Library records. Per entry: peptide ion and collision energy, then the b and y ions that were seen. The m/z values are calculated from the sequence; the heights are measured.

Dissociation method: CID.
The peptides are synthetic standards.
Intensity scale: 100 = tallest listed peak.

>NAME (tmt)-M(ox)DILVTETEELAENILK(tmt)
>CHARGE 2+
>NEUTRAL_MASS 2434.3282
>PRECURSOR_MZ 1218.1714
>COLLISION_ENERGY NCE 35
• (376.276,30.8) "y(1)"
• (489.360,23.1) "y(2)"
• (492.233,15.4) "b(2)"
• (602.444,15.4) "y(3)"
• (605.317,15.4) "b(3)"
• (716.487,23.1) "y(4)"
• (718.401,15.4) "b(4)"
• (809.940,15.4) "y(12)++"
• (817.469,30.8) "b(5)"
• (845.529,30.8) "y(5)"
• (859.475,23.1) "y(13)++"
• (916.567,53.9) "y(6)"
• (918.517,15.4) "b(6)"
• (1029.651,61.5) "y(7)"
• (1047.559,15.4) "b(7)"
• (1148.607,7.7) "b(8)"
• (1158.693,38.5) "y(8)"
• (1277.650,7.7) "b(9)"
• (1287.736,23.1) "y(9)"
• (1388.783,38.5) "y(10)"
• (1406.692,15.4) "b(10)"
• (1517.826,23.1) "y(11)"
• (1519.776,23.1) "b(11)"
• (1590.813,15.4) "b(12)"
• (1618.874,100.0) "y(12)"
• (1717.942,46.1) "y(13)"
• (1719.856,15.4) "b(13)"
• (1831.026,38.5) "y(14)"
• (1833.899,7.7) "b(14)"
• (1944.110,30.8) "y(15)"
• (1946.983,15.4) "b(15)"
$$$$

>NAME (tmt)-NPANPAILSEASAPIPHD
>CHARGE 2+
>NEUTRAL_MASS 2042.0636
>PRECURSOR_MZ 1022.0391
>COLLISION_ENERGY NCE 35
• (344.213,21.0) "b(1)"
• (368.156,74.0) "y(3)"
• (441.266,4.0) "b(2)"
• (481.241,1.0) "y(4)"
• (512.303,11.0) "b(3)"
• (578.293,32.0) "y(5)"
• (625.325,3.0) "y(12)++"
• (626.346,72.0) "b(4)"
• (649.330,12.0) "y(6)"
• (660.843,1.0) "y(13)++"
• (723.399,4.0) "b(5)"
• (736.362,9.0) "y(7)"
• (766.391,4.0) "y(15)++"
• (794.436,33.0) "b(6)"
• (801.910,26.0) "y(16)++"
• (807.400,18.0) "y(8)"
• (850.436,4.0) "y(17)++"
• (907.520,75.0) "b(7)"
• (936.442,7.0) "y(9)"
• (955.520,32.0) "b(17)++"
• (1107.636,12.0) "b(9)"
• (1136.558,22.0) "y(11)"
• (1236.679,27.0) "b(10)"
• (1249.642,7.0) "y(12)"
• (1307.716,30.0) "b(11)"
• (1320.679,3.0) "y(13)"
• (1394.748,32.0) "b(12)"
• (1417.732,43.0) "y(14)"
• (1465.785,67.0) "b(13)"
• (1531.775,8.0) "y(15)"
• (1562.838,6.0) "b(14)"
• (1602.812,2.0) "y(16)"
• (1675.922,100.0) "b(15)"
• (1699.865,26.0) "y(17)"
$$$$

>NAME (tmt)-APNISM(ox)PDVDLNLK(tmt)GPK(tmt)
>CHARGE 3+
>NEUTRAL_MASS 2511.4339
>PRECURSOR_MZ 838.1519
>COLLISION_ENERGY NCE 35
• (301.207,25.0) "b(1)"
• (376.276,8.0) "y(1)"
• (444.308,11.0) "y(4)++"
• (473.328,14.0) "y(2)"
• (500.850,15.0) "y(5)++"
• (512.303,7.0) "b(3)"
• (530.350,32.0) "y(3)"
• (557.871,9.0) "y(6)++"
• (614.413,100.0) "y(7)++"
• (625.387,12.0) "b(4)"
• (671.927,12.0) "y(8)++"
• (712.419,13.0) "b(5)"
• (721.461,84.0) "y(9)++"
• (827.501,16.0) "y(11)++"
• (859.455,15.0) "b(6)"
• (887.608,14.0) "y(4)"
• (901.018,7.0) "y(12)++"
• (944.534,18.0) "y(13)++"
• (956.507,1.0) "b(7)"
• (992.053,39.0) "b(14)++"
• (1000.692,9.0) "y(5)"
• (1020.564,13.0) "b(15)++"
• (1058.098,4.0) "y(15)++"
• (1069.090,4.0) "b(16)++"
• (1071.534,21.0) "b(8)"
• (1106.624,89.0) "y(16)++"
• (1114.735,9.0) "y(6)"
• (1170.603,7.0) "b(9)"
• (1227.819,4.0) "y(7)"
• (1285.630,27.0) "b(10)"
• (1342.846,5.0) "y(8)"
• (1398.714,2.0) "b(11)"
• (1441.914,2.0) "y(9)"
• (1512.757,4.0) "b(12)"
• (1653.994,4.0) "y(11)"
$$$$

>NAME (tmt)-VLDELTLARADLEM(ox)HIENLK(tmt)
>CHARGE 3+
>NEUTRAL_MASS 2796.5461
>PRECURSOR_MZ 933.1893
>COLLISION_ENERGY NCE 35
• (376.276,40.0) "y(1)"
• (557.350,80.0) "b(3)"
• (603.403,40.0) "y(3)"
• (686.392,40.0) "b(4)"
• (713.909,100.0) "b(11)++"
• (732.445,60.0) "y(4)"
• (770.451,20.0) "b(12)++"
• (799.476,40.0) "b(5)"
• (834.972,40.0) "b(13)++"
• (845.529,40.0) "y(5)"
• (900.524,80.0) "b(6)"
• (908.490,20.0) "b(14)++"
• (977.019,40.0) "b(15)++"
• (982.588,20.0) "y(6)"
• (1033.561,40.0) "b(16)++"
• (1056.588,20.0) "y(16)++"
• (1098.083,40.0) "b(17)++"
• (1121.109,100.0) "y(17)++"
• (1178.623,40.0) "y(18)++"
• (1211.646,40.0) "b(19)++"
• (1235.165,60.0) "y(19)++"
• (1371.750,20.0) "y(9)"
$$$$